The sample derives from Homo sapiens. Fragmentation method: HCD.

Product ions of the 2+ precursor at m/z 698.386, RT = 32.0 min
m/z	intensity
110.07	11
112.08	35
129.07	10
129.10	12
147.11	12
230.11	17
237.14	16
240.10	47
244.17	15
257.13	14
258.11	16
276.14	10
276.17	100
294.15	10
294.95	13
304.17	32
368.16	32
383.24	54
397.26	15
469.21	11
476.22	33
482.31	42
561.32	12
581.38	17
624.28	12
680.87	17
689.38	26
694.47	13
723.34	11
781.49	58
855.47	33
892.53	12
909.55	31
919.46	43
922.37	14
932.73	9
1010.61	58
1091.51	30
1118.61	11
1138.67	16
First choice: EQQTQSLVVHVK
ID confidence: firm
Mods: none | Intensity explained: 54% | From protein: Synaptotagmin-like protein 4 (SYTL4, Q96C24) | Residues: 367-378 | Protein's organism: Homo sapiens | Observed mass: 1394.757 Da
Fragment assignments: imm. H = 110.07 | y1-H2O = 129.10 | y1 = 147.11 | a2 = 230.11 | internal VH = 237.14 | b2-H2O = 240.10 | internal QQ = 257.13 | b2 = 258.11 | b3-H2O = 368.16 | y3 = 383.24 | b4-H2O = 469.21 | y4 = 482.31 | y10-NH3^2 = 561.32 | y5 = 581.38 | precursor-H2O^2 = 689.38 | y6 = 694.47 | y7 = 781.49 | y8-NH3 = 892.53 | y8 = 909.55 | y9 = 1010.61 | y10 = 1138.67